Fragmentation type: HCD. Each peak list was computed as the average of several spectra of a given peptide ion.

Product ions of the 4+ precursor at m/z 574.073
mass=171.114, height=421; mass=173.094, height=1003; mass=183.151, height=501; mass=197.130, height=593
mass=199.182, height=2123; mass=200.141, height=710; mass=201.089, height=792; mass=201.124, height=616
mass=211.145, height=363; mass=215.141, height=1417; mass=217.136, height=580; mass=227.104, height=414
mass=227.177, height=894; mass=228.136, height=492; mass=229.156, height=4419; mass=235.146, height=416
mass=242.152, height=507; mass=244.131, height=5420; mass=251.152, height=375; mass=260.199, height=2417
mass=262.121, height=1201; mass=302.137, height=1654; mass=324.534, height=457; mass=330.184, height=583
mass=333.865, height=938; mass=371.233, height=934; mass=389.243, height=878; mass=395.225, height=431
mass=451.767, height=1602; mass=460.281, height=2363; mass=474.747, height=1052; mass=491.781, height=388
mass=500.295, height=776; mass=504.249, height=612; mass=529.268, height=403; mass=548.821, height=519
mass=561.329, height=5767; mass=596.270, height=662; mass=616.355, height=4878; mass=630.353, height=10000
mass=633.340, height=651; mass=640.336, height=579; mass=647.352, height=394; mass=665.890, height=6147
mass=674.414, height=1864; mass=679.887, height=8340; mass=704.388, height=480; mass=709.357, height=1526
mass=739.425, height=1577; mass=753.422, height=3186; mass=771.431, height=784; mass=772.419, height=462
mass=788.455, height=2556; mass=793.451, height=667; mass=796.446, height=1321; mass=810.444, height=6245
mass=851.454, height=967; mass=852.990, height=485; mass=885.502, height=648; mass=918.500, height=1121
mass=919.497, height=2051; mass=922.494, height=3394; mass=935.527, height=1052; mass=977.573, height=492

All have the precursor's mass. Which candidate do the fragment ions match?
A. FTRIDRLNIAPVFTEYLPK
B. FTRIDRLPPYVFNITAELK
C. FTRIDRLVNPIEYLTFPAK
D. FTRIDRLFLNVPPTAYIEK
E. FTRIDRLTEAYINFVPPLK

B, i.e. FTRIDRLPPYVFNITAELK.

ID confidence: firm, 99%
Labelled peaks: 260.199 (y2) | 389.243 (y3) | 460.281 (y4) | 561.329 (y5) | 674.414 (y6) | 788.455 (y7) | 935.527 (y8) | 633.340 (b5) | 395.225 (b6²⁺) | 451.767 (b7²⁺) | 500.295 (b8²⁺) | 333.865 (b8³⁺) | 548.821 (b9²⁺) | 630.353 (b10²⁺) | 679.887 (b11²⁺) | 753.422 (b12²⁺) | 810.444 (b13²⁺) | 371.233 (y3-H2O) | 918.500 (y8-NH3) | 771.431 (b6-H2O) | 772.419 (b6-NH3) | 885.502 (b7-NH3) | 491.781 (b8-NH3²⁺) | 173.094 (TA internal) | 183.151 (LP-CO internal) | 197.130 (IT-H2O internal) | 200.141 (NI-CO internal) | 201.089 (AE internal) | 211.145 (LP internal) | 215.141 (IT internal) | 228.136 (NI internal) | 262.121 (FN internal) | 302.137 (TAE internal)